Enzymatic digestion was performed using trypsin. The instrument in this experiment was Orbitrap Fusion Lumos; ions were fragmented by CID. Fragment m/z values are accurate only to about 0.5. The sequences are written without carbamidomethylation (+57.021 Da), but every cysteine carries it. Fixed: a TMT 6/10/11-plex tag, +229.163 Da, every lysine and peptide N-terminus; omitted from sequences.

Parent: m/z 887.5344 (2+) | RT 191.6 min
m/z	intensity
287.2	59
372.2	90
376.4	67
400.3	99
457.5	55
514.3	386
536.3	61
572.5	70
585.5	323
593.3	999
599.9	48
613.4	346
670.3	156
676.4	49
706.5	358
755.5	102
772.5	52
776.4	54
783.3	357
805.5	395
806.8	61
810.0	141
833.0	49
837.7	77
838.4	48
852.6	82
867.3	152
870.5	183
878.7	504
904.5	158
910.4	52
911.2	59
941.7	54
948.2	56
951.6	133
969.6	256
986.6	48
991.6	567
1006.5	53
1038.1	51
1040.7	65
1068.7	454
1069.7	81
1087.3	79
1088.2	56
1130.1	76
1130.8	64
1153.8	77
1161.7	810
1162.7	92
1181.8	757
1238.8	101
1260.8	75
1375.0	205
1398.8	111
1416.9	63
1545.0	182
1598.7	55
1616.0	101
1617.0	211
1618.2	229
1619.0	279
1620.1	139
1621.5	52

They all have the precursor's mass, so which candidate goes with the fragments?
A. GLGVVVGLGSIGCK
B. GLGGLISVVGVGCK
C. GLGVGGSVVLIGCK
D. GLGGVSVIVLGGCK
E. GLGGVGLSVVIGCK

GLGGVGLSVVIGCK, choice E.

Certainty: very strong
Assigned peaks:
  376.4 y1
  536.3 y2
  593.3 y3
  706.5 y4
  805.5 y5
  904.5 y6
  991.6 y7
  1161.7 y9
  1260.8 y10
  1375.0 y12
  287.2 b1
  400.3 b2
  457.5 b3
  514.3 b4
  613.4 b5
  670.3 b6
  870.5 b8
  969.6 b9
  1068.7 b10
  1181.8 b11
  1238.8 b12
  1398.8 b13
  572.5 y9-H2O++
  852.6 b8-H2O
  951.6 b9-H2O
  372.2 a2
  585.5 a5
  755.5 a7
  941.7 a9
  1040.7 a10
  1153.8 a11
  878.7 precursor-H2O++
  1069.7 b10 M+1
  1162.7 y9 M+1